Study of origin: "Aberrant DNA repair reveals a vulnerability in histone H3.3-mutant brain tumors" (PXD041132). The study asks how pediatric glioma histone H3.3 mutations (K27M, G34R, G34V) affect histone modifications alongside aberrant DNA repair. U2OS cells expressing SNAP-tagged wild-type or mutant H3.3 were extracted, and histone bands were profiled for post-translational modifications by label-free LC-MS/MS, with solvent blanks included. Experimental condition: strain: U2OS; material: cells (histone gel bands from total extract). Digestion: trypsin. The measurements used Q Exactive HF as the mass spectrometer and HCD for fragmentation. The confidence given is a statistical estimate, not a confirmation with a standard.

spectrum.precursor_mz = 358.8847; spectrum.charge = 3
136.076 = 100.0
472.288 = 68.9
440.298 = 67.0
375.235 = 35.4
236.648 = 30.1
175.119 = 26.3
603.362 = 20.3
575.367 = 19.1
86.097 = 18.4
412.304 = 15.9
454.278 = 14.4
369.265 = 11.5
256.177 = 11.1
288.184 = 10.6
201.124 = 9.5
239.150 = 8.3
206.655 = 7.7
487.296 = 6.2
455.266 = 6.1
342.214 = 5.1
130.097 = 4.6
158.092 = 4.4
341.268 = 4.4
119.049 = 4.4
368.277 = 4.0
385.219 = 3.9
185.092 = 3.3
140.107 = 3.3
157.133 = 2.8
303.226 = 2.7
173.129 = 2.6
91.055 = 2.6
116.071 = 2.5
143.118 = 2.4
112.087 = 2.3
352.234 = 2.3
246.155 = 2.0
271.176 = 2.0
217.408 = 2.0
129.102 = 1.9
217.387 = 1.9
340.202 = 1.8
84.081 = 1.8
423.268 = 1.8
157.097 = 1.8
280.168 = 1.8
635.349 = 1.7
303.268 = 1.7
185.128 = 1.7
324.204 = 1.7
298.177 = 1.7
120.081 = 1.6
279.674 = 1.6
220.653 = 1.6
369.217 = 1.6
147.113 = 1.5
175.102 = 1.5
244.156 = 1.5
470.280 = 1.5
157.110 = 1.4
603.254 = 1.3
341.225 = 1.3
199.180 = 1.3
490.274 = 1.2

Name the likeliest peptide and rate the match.
VRIAYPSLR (prob. 99%)

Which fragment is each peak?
[(86.097, "immonium L/I"), (112.087, "immonium R-NH3"), (136.076, "immonium Y"), (157.097, "PS-CO internal"), (157.110, "y1-H2O"), (157.133, "IA-CO internal"), (158.092, "y1-NH3"), (173.129, "SL-CO internal"), (175.119, "y1"), (185.092, "PS internal"), (185.128, "IA internal"), (201.124, "SL internal"), (220.653, "b4++"), (236.648, "y4++"), (239.150, "b2-NH3"), (256.177, "b2"), (271.176, "y2-NH3"), (280.168, "PSL-H2O internal"), (298.177, "PSL internal"), (341.268, "a3"), (352.234, "b3-NH3"), (369.265, "b3"), (375.235, "y3"), (385.219, "b7-H2O++"), (412.304, "a4"), (423.268, "b4-NH3"), (440.298, "b4"), (454.278, "y4-H2O"), (455.266, "y4-NH3"), (472.288, "y4"), (575.367, "a5"), (603.362, "b5"), (635.349, "y5")]